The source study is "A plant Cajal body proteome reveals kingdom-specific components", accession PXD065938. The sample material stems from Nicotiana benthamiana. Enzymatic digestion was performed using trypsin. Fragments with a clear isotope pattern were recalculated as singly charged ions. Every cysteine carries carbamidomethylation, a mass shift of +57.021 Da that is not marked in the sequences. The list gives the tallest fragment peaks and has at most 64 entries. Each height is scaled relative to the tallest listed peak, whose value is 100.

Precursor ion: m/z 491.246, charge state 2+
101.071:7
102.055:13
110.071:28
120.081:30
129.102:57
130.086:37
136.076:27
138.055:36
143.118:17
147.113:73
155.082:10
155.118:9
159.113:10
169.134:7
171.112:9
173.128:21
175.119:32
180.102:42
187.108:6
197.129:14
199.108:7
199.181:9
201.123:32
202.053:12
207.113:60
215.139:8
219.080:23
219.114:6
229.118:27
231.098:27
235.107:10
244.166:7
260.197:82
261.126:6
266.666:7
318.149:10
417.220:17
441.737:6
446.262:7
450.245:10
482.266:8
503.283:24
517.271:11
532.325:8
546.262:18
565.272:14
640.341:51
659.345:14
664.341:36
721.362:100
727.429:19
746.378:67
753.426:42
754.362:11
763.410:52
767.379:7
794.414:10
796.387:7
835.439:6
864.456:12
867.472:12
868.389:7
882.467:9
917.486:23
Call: LM(+15.99)GFSTGPR
Reliability: near certain
Modified residues: oxidation on M2 | Calculated mass: 980.4750 Da | Bonds covered: 5 of 8 | Precursor neutral mass: 980.477 Da
Labelled peaks: {"y_1": 175.119, "y_5": 517.271, "y_6": 664.341, "y_7": 721.362, "y_8": 868.389, "b_2": 261.126, "b_3": 318.149, "y_4-NH3^2+": 207.113, "b_2-CH4SO": 197.129, "imm F": 120.081}